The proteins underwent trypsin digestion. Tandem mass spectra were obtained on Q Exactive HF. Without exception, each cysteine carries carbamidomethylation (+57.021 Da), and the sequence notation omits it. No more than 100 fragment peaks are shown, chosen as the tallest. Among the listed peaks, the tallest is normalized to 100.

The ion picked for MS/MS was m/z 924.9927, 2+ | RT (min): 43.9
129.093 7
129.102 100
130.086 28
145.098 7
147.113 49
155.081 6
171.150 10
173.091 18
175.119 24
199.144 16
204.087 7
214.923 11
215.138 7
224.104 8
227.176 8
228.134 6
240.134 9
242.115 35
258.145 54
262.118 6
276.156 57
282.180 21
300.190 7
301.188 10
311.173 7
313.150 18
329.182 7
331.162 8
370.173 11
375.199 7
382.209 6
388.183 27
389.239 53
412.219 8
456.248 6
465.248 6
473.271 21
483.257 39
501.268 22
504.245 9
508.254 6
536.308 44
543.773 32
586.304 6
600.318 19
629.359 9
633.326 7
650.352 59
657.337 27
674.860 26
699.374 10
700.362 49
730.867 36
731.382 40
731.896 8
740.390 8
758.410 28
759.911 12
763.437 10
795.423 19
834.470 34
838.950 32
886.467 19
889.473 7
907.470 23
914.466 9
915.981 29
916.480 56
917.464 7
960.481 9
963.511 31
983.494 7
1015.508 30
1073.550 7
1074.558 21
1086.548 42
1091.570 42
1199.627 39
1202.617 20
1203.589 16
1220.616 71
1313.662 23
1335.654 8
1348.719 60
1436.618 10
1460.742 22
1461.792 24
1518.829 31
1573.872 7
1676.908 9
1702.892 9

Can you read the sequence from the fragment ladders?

The neutral mass is 1847.971 Da for the 2+ precursor at m/z 924.9927.

y ladder, starting at 19.018 for water plus a proton, read from the C-terminus:
y1 147.113: +128.095 = K
y2 276.156: +129.043 = E
y3 389.239: +113.083 = L/I
y4 536.308: +147.069 = F
y5 650.352: +114.044 = N
y6 763.437: +113.085 = L/I
y7 834.470: +71.033 = A
y8 963.511: +129.041 = E
y9 1091.570: +128.059 = Q
y10 1220.616: +129.046 = E
y11 1348.719: +128.103 = K
y12 1461.792: +113.073 = L/I
y13 1518.829: +57.037 = G
y15 1676.908: +158.079 = possibly A + S, or G + T
Delta mass, final y ion to intact peptide (MH+): 172.07 = possibly A + T

b fragments, read from the N-terminus, starting with one proton (1.007):
b2 173.091: +172.084 = possibly A + T
b4 331.162: +158.071 = possibly A + S, or G + T
b5 388.183: +57.021 = G
b6 501.268: +113.085 = L/I
b7 629.359: +128.091 = K
b8 758.410: +129.051 = E
b9 886.467: +128.057 = Q
b10 1015.508: +129.041 = E
b11 1086.548: +71.040 = A
b12 1199.627: +113.079 = L/I
b13 1313.662: +114.035 = N
b14 1460.742: +147.080 = F
Delta mass, final b ion to full peptide (MH+ minus water): 370.23 = a gap, left open

Combined: {172.084}{158.071}GLKEQEALNFLEK. These steps give only the mass of each gap. L stands for leucine or isoleucine, which have the same mass.

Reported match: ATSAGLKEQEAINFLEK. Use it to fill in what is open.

172.084 Da is AT, whose residues add up to 172.085.
158.071 Da is SA, whose residues add up to 158.069.
The whole peptide comes to 1847.963 Da, against 1847.971 measured.

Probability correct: 0.99
Fragment annotation: 129.102 y1-H2O | 130.086 y1-NH3 | 145.098 a2 | 147.113 y1 | 155.081 b2-H2O | 173.091 b2 | 228.134 internal IN | 242.115 b3-H2O | 258.145 y2-H2O | 262.118 internal NF | 276.156 y2 | 313.150 b4-H2O | 329.182 internal SAGL | 331.162 b4 | 370.173 b5-H2O | 388.183 b5 | 389.239 y3 | 473.271 a6 | 483.257 b6-H2O | 501.268 b6 | 504.245 internal NFLE | 508.254 b10^2+ | 536.308 y4 | 543.773 b11^2+ | 600.318 b12^2+ | 629.359 b7 | 633.326 y5-NH3 | 650.352 y5 | 657.337 b13^2+ | 674.860 y11^2+ | 730.867 b14^2+ | 740.390 b8-H2O | 758.410 b8 | 759.911 y13^2+ | 763.437 y6 | 795.423 y14^2+ | 834.470 y7 | 838.950 y15^2+ | 886.467 b9 | 889.473 y16^2+ | 915.981 precursor-H2O^2+ | 916.480 precursor-NH3^2+ | 963.511 y8 | 1015.508 b10 | 1073.550 y9-H2O | 1074.558 y9-NH3 | 1086.548 b11 | 1091.570 y9 | 1199.627 b12 | 1202.617 y10-H2O | 1203.589 y10-NH3 | 1220.616 y10 | 1313.662 b13 | 1348.719 y11 | 1460.742 b14 | 1461.792 y12 | 1518.829 y13 | 1676.908 y15 | 1702.892 b16